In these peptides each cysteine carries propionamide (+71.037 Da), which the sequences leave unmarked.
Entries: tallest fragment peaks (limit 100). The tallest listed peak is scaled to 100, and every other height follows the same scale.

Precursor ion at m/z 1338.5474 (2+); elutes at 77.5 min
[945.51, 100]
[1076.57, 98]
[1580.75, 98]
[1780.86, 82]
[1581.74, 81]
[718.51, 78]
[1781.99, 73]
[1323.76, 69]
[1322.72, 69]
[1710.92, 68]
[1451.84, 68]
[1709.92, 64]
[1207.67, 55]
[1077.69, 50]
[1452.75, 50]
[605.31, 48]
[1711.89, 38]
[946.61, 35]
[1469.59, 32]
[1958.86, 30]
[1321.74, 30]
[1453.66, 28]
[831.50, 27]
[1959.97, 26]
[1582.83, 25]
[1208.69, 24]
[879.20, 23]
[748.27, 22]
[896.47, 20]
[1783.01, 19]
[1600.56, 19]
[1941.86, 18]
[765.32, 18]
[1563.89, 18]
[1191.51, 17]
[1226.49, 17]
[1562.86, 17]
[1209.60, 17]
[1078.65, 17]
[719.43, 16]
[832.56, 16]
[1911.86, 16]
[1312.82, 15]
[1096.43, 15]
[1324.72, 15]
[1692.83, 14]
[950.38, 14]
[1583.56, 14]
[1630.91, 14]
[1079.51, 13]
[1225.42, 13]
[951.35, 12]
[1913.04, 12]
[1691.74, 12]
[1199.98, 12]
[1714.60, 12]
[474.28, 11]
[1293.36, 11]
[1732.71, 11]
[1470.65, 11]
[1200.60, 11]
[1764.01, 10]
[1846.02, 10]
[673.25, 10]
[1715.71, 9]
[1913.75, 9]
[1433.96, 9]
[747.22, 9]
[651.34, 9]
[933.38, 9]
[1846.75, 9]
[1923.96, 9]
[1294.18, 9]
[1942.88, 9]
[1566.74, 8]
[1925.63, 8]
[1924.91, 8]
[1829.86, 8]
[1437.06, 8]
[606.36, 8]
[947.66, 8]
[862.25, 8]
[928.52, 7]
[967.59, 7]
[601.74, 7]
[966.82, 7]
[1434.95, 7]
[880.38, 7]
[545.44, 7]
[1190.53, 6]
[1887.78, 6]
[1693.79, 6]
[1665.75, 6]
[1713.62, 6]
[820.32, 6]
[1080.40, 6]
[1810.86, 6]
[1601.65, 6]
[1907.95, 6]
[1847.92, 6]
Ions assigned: 474.28 is y4; 605.31 is y5; 606.36 is y5 isotope; 651.34 is b5; 718.51 is y6; 719.43 is y6 isotope; 748.27 is b6-NH3; 765.32 is b6; 831.50 is y7; 832.56 is y7 isotope; 896.47 is b7; 928.52 is y8-NH3; 945.51 is y8; 946.61 is y8 isotope; 950.38 is b8-NH3; 967.59 is b8; 1076.57 is y9; 1077.69 is y9 isotope; 1096.43 is b9; 1199.98 is y20^2+; 1207.67 is y10; 1208.69 is y10 isotope; 1225.42 is b10; 1322.72 is y11; 1323.76 is y11 isotope; 1451.84 is y12; 1452.75 is y12 isotope; 1469.59 is b12; 1470.65 is b12 isotope; 1580.75 is y13; 1581.74 is y13 isotope; 1583.56 is b13-NH3; 1600.56 is b13; 1601.65 is b13 isotope; 1692.83 is y14-NH3; 1693.79 is y14-NH3 isotope; 1709.92 is y14; 1710.92 is y14 isotope; 1713.62 is b14-H2O; 1714.60 is b14-NH3; 1715.71 is b14-NH3 isotope; 1780.86 is y15; 1781.99 is y15 isotope; 1911.86 is y16; 1913.04 is y16 isotope; 1958.86 is b16; 1959.97 is b16 isotope
Likeliest peptide: YNEEDNMAEEEDMMNLLMEGIR
Estimated confidence: 0.99
Competing matches: nothing close
Molecular formula: C108H170N28O43S4 | Calculated mass: 2675.0859 Da | Matched intensity: 72% | From protein: Valine--tRNA ligase (valS, Q180A1) | Species: Clostridioides difficile | Precursor neutral mass: 2675.080 Da

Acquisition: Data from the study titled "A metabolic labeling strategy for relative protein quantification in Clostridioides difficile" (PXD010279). The sample material stems from Clostridioides difficile 630. Recorded for this sample: strain: 630Δerm; material: cells; extract: cytosolic protein fraction; medium: brain heart infusion (BHI) complex medium; time: late exponential phase; internal standard: 15N-labelled cells grown on 15N-CDCM. Protease: trypsin. The mass spectrometer used was LTQ Orbitrap Velos, with CID as the fragmentation method. Expect fragment mass errors of up to 0.5 m/z.